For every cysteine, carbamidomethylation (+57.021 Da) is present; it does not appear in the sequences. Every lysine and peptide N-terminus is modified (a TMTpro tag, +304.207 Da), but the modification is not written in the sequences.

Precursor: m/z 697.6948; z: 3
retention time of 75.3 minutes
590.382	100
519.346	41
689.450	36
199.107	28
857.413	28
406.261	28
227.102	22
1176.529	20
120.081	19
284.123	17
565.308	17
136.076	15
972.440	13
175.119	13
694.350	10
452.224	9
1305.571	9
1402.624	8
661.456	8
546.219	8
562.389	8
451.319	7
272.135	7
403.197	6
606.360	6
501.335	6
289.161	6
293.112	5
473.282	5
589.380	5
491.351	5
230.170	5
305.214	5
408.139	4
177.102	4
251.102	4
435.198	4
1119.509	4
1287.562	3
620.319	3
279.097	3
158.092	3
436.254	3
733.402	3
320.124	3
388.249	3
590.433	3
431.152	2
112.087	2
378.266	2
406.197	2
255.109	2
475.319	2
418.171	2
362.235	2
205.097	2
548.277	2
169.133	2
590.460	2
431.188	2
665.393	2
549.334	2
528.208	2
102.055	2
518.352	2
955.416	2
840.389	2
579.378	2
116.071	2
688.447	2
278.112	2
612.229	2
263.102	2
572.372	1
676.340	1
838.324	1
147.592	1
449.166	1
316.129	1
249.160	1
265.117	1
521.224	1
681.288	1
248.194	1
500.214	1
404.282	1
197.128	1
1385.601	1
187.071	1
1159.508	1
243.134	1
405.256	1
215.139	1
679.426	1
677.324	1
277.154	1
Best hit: TIAVPEGFDYELYNR
Assignment confidence: confident
Calculated monoisotopic mass: 2090.0645 Da; Measured neutral mass: 2090.063 Da; Order not fixed by the main ion series: none
Identified fragments:
- imm(E), 102.055
- imm(R-NH3), 112.087
- imm(F), 120.081
- imm(Y), 136.076
- y1-NH3, 158.092
- internal VP-CO, 169.133
- y1, 175.119
- internal GF-CO, 177.102
- internal EG, 187.071
- internal VP, 197.128
- internal PE-CO, 199.107
- internal GF, 205.097
- internal EL-CO, 215.139
- internal PE, 227.102
- internal EL, 243.134
- internal LY-CO, 249.160
- internal DY-CO, 251.102
- internal FD, 263.102
- internal YE-CO, 265.117
- y2-NH3, 272.135
- internal LY, 277.154
- internal YN, 278.112
- internal DY, 279.097
- internal PEG, 284.123
- y2, 289.161
- internal YE, 293.112
- tag ion, 305.214
- internal GFD, 320.124
- a1, 378.266
- internal YEL, 406.197
- b1, 406.261
- internal DYE, 408.139
- internal PEGF, 431.188
- y3-NH3, 435.198
- internal EGFD, 449.166
- y3, 452.224
- a2, 491.351
- b2-H2O, 501.335
- b2, 519.346
- internal DYEL, 521.224
- internal PEGFD, 546.219
- y4-NH3, 548.277
- a3, 562.389
- y4, 565.308
- b3-H2O, 572.372
- b3, 590.382
- a4, 661.456
- y5-H2O, 676.340
- y5-NH3, 677.324
- b4, 689.450
- y5, 694.350
- y6-NH3, 840.389
- y6, 857.413
- y7-NH3, 955.416
- y7, 972.440
- y8, 1119.509
- y9-NH3, 1159.508
- y9, 1176.529
- y10-H2O, 1287.562
- y10, 1305.571
- y11-NH3, 1385.601
- y11, 1402.624

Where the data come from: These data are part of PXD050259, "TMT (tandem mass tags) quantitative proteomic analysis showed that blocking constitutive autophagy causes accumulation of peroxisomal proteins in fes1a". Biological source: Arabidopsis thaliana. Digestion of the proteins employed trypsin. Instrument and fragmentation method: Q Exactive HF, HCD.